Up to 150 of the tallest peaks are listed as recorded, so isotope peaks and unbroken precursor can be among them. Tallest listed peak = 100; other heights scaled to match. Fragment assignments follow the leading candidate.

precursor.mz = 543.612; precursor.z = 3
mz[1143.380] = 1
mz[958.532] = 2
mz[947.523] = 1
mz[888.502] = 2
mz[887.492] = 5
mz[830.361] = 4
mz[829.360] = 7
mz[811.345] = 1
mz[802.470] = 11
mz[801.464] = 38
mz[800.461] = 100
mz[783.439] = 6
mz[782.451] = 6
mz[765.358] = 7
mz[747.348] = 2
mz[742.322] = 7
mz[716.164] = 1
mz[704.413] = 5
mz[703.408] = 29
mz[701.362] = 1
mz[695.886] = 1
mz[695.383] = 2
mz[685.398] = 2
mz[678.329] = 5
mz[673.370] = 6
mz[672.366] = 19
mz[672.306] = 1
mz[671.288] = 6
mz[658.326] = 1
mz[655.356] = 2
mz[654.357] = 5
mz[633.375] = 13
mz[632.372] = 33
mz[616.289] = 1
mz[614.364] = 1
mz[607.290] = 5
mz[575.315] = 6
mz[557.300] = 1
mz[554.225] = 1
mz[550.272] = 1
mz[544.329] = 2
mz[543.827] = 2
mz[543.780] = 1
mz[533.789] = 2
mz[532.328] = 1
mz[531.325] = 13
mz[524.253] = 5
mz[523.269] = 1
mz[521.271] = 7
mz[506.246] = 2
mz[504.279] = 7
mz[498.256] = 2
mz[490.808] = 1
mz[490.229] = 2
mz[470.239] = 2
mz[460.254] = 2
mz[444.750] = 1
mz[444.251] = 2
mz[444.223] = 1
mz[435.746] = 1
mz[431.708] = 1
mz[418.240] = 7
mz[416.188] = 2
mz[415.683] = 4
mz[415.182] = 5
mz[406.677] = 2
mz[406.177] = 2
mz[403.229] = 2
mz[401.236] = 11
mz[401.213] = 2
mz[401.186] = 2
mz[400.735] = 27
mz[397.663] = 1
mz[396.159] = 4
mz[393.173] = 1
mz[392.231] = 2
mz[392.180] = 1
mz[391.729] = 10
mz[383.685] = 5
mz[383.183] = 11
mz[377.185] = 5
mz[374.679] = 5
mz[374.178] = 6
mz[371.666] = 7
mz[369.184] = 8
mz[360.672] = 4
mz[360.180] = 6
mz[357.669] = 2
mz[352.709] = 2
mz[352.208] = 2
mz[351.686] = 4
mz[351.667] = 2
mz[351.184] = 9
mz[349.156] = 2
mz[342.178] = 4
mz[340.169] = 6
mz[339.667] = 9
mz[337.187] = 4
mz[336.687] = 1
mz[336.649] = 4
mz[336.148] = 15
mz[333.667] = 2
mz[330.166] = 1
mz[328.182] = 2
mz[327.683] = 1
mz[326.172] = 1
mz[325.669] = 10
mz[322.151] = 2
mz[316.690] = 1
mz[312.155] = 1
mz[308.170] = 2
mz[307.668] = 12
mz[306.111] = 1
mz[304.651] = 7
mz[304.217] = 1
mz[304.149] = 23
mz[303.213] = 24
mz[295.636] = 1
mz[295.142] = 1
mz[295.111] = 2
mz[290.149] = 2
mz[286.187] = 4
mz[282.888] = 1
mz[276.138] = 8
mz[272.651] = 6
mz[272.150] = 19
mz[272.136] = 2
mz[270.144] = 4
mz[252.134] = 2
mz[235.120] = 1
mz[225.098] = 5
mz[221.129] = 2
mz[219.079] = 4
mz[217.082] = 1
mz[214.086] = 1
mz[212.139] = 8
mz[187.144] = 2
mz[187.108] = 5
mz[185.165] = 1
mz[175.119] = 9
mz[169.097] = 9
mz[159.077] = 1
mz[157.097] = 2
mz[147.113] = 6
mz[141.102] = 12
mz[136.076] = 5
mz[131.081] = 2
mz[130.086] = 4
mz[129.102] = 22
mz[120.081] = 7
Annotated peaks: 147.11 y1, 303.21 y2, 418.24 y3, 531.33 y4, 632.37 y5, 316.69 y5^2, 703.41 y6, 352.21 y6^2, 800.46 y7, 400.74 y7^2, 887.49 y8, 444.25 y8^2, 958.53 y9, 276.14 b2, 377.19 b3, 524.25 b4, 671.29 b5, 336.15 b5^2, 742.32 b6, 371.67 b6^2, 829.36 b7, 415.18 b7^2, 129.10 y1-H2O, 130.09 y1-NH3, 286.19 y2-NH3, 401.21 y3-NH3, 614.36 y5-H2O, 685.40 y6-H2O, 782.45 y7-H2O, 783.44 y7-NH3, 391.73 y7-H2O^2, 212.14 b2-CH4SO, 460.25 b4-CH4SO, 506.25 b4-H2O, 607.29 b5-CH4SO, 678.33 b6-CH4SO, 765.36 b7-CH4SO, 811.35 b7-H2O, 406.18 b7-H2O^2, 131.08 int AS-CO, 141.10 int PA-CO, 159.08 int AS, 169.10 int PA, 219.08 int M[Oxidation]A, 252.13 int PAT-H2O, 270.14 int PAT, 272.14 int DR, 295.11 int FM[Oxidation], 306.11 int M[Oxidation]AS, 312.16 int TID-H2O, 330.17 int TID, 396.16 int TFM[Oxidation], 498.26 int PATID, 654.36 int PATIDR, 120.08 immonium F, 304.22 y2 isotope, 336.65 b5^2 isotope, 392.23 y7-H2O^2 isotope, 401.24 y7^2 isotope, 406.68 b7-H2O^2 isotope, 415.68 b7^2 isotope, 416.19 b7^2 2nd isotope, 444.75 y8^2 isotope, 532.33 y4 isotope, 633.38 y5 isotope, 655.36 int PATIDR isotope, 704.41 y6 isotope, 801.46 y7 isotope, 802.47 y7 2nd isotope, 830.36 b7 isotope, 888.50 y8 isotope
Interpretation: M[Oxidation]KTFM[Oxidation]ASPATIDRK
How sure: almost certain, 99%
Calculated mass: 1627.8062 Da
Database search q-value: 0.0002
Source protein: Large ribosomal subunit protein uL13 (rplM, C7G8L1)
Location: 1-14
Organism: Roseburia intestinalis
Measured neutral mass: 1627.814 Da

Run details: organism=Roseburia intestinalis L1-82. Experimental condition: strain: L1-82; genome: PRJNA30005; medium: YCFA with 0.5% acetylated galactoglucomannan; time: mid-exponential phase. Proteins were proteolysed with trypsin. Tandem mass spectra were obtained on Q Exactive by means of HCD fragmentation.